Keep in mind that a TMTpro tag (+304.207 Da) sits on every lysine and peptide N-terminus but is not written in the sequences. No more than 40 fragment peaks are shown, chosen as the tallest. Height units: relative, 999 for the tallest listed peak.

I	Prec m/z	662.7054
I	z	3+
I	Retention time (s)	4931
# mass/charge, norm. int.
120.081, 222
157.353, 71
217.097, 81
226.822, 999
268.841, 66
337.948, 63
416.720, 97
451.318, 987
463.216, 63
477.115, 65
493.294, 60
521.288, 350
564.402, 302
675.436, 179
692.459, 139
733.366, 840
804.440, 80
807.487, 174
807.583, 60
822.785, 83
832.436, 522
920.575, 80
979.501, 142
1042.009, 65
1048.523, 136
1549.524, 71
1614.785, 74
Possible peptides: {"SEPDVFSLDQLK": "very high, 99%"}
Error: -1.1 ppm
Explained intensity: 70%
Bond coverage: 9 of 11
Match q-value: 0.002
Protein: EVE domain-containing protein (Bd1315, Q6MNE3)
Protein positions: 8-19
Species: Bdellovibrio bacteriovorus
Neutral mass: 1985.094 Da
Fragment ions:
* 451.318 = y1 +K
* 564.402 = y2 +L
* 692.459 = y3 +Q
* 807.487 = y4 +D
* 920.575 = y5 +L
* 521.288 = b2 +SE
* 733.366 = b4 +PD
* 832.436 = b5 +V
* 979.501 = b6 +F
* 675.436 = y3-NH3
* 1048.523 = b7-H2O
* 493.294 = a2
* 804.440 = a5
* 463.216 = internal FSLD
* 120.081 = Imm-F

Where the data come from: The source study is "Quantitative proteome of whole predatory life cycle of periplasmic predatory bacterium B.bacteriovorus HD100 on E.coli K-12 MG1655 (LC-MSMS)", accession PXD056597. The analysed material came from Bdellovibrio bacteriovorus HD100. Experimental condition: strain: HD100 and K-12 MG1655; material: cell pellet; genotype: wild type; medium: Ca/HEPES buffer. For digestion, trypsin was used. Source instrument: Orbitrap Fusion Lumos.